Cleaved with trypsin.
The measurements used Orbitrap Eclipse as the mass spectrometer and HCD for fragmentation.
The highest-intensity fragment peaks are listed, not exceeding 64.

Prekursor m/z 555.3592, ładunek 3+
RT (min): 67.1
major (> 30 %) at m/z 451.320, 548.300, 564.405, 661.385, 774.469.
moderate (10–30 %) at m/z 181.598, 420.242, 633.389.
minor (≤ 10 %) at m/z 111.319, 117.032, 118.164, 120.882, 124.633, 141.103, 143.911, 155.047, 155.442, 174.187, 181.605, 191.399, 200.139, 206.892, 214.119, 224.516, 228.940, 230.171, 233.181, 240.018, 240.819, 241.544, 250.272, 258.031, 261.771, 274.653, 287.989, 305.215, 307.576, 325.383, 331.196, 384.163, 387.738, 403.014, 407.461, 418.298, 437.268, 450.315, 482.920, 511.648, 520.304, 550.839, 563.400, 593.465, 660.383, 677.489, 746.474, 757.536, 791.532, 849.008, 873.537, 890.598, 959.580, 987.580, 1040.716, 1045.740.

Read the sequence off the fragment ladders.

Precursor (3+) at m/z 555.3592: neutral mass 1663.056 Da.

y series read C-terminus first; origin at water plus a proton (19.018):
y1 451.320: +432.302 = K(+304.21)
y2 564.405: +113.085 = L/I
y3 677.489: +113.084 = L/I
y4 791.532: +114.043 = N
y5 890.598: +99.066 = V
From the final y ion to the whole peptide (MH+): 773.47 = residues left unassigned

b series, N-terminal end first, starting from the mass of a proton (1.007):
b1 420.242: +419.235 = D with the terminal +304.21
b2 548.300: +128.058 = Q
b3 661.385: +113.085 = L/I
b4 774.469: +113.084 = L/I
b5 873.537: +99.068 = V
b6 987.580: +114.043 = N
Last b ion to MH+ minus water: 658.47 = residues left unassigned

So the match is [+304.2071]-DQLIVNLLK[+304.2071], and its mass works out to 1663.053 Da. Note that the steps do not separate L from I.

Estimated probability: 0.99
Peak labels: y1 +K[+304.2071] (451.320), y2 +L (564.405), y3 +L (677.489), y4 +N (791.532), y5 +V (890.598), b1 +[+304.2071]-D (420.242), b2 +Q (548.300), b3 +L (661.385), b4 +I (774.469), b5 +V (873.537), b6 +N (987.580), a2 (520.304), a3 (633.389), a4 (746.474), a6 (959.580), int(VN) (214.119), whole tag (305.215)